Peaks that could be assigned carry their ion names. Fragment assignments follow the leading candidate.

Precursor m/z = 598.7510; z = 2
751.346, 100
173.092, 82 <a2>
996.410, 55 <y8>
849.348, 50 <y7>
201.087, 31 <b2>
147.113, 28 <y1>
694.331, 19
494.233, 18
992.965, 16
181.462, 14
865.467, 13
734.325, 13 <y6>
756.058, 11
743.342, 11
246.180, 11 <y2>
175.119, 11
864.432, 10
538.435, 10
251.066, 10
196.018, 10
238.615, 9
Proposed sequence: AEFDDDEEVK
Estimated probability: 99%
Bond coverage: 5 of 9
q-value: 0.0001
Species: Caenorhabditis elegans
Precursor neutral mass: 1195.487 Da
Order taken from the database: A1-E2, D5-E8

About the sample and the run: The sample material stems from Caenorhabditis elegans. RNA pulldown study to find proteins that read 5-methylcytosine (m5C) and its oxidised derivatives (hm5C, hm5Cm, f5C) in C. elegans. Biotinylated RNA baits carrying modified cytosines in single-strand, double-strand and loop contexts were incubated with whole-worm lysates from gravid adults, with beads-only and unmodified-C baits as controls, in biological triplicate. The sample: material: whole worm lysate, RNA bait pulldown; time: gravid adult; medium: NGM plates with E. coli HB101. Digestion was done with trypsin. The spectra were recorded on Q Exactive. The peak lists were processed by MaxQuant, which moves fragments of known charge to their 1+ m/z.